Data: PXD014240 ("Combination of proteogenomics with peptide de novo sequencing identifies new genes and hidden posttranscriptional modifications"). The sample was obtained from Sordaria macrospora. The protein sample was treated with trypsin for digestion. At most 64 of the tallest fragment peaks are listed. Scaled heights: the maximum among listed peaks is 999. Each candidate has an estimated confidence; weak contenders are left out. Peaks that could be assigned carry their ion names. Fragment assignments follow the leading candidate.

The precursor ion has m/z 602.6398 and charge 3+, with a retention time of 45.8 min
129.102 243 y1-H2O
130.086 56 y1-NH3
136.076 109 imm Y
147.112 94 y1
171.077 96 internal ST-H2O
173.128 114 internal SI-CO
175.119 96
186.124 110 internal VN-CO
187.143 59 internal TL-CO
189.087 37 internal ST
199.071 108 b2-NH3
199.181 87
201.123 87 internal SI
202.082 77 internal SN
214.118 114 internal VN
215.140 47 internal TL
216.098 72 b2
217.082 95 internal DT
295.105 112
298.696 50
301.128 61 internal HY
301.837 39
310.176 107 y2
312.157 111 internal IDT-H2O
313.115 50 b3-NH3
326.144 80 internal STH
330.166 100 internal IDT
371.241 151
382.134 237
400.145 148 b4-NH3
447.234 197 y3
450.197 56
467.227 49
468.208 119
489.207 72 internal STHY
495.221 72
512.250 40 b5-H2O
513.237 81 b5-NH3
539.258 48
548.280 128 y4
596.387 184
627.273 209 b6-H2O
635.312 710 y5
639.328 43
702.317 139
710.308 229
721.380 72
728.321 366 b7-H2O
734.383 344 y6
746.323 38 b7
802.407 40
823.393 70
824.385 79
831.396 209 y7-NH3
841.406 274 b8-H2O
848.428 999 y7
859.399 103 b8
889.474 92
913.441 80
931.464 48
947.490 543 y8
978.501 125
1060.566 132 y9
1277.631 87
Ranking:
  QSNSIDTLVNVSTHYK (firm, 99%)
Mods: none | Precursor error: +1.1 ppm | Backbone bonds with an ion: 10 of 15 | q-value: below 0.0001 | Source protein: Armadillo-like helical domain-containing protein (SMACR_08114, A0A8S8ZCU3) | Position in protein: 583-598 | Species: Sordaria macrospora | Precursor neutral mass: 1804.898 Da